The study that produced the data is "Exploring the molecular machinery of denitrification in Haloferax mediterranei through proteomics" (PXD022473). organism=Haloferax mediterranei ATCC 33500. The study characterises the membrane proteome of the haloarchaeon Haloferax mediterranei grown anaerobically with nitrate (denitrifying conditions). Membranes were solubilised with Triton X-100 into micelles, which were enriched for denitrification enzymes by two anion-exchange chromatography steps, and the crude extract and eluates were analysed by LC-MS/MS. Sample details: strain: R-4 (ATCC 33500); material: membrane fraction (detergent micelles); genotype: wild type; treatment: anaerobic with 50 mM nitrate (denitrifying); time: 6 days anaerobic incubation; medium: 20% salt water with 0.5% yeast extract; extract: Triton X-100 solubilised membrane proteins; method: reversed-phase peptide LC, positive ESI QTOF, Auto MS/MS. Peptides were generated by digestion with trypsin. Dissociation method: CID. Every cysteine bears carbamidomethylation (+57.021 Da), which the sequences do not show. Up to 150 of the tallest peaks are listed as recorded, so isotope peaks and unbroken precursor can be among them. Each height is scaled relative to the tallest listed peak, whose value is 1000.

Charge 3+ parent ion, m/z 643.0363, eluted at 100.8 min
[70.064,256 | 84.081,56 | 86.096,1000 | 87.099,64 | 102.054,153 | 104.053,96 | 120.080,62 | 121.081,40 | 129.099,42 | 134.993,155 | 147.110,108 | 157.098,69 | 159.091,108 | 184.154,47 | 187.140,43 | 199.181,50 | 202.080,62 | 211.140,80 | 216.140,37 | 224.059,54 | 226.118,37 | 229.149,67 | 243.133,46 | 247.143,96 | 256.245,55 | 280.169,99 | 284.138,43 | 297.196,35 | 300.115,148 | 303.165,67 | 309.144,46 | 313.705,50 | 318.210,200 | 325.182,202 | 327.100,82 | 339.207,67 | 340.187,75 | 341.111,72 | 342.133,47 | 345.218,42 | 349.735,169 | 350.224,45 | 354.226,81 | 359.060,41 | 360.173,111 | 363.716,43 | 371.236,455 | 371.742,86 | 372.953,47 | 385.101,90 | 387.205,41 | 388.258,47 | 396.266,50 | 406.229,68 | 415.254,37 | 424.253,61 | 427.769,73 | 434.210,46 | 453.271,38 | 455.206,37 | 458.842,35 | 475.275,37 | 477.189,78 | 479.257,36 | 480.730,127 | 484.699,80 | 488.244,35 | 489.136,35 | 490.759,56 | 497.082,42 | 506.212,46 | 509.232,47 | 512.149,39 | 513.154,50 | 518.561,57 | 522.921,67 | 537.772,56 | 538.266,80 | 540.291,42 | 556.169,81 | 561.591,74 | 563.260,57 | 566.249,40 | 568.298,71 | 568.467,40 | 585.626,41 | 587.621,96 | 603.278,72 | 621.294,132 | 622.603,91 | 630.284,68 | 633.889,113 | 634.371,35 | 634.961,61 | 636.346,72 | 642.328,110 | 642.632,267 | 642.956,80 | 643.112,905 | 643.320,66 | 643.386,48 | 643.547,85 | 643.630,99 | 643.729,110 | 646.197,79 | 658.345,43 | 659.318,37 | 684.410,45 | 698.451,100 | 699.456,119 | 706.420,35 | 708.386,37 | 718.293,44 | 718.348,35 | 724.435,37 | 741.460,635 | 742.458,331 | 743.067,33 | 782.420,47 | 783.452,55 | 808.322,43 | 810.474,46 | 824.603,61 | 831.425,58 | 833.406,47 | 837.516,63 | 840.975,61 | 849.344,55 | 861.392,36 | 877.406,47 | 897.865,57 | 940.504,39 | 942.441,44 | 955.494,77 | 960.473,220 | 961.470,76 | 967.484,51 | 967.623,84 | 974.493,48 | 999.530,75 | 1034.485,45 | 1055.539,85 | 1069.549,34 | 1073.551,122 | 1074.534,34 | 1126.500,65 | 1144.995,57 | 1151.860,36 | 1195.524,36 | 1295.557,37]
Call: VFGTTDPLEIIPQVVK(carb)K
Reliability: very low
Alternative assignments: VFGTTDPLEIIPQVVKK(carb) (very low)
Fragment assignments, assuming the first: imm(P) at 70.064, imm(K-NH3) at 84.081, imm(L/I) at 86.096, imm(L/I) isotope at 87.099, imm(E) at 102.054, imm(F) at 120.080, y1 at 147.110, b2 at 247.143, y2 at 318.210, internal-PLE at 340.187, y6++ at 371.236, b4-H2O at 387.205, internal-PQVV at 424.253, y7++ at 427.769, internal-PLEI at 453.271, b5-H2O at 488.244, b6-H2O at 603.278, b6 at 621.294, b7 at 718.348, y6-NH3 at 724.435, y6 at 741.460, y6 isotope at 742.458, b8 at 831.425, y7-NH3 at 837.516, y15++ at 840.975, b9-H2O at 942.441, b9 at 960.473, b9 isotope at 961.470, y8 at 967.623, b10-H2O at 1055.539, b10 at 1073.551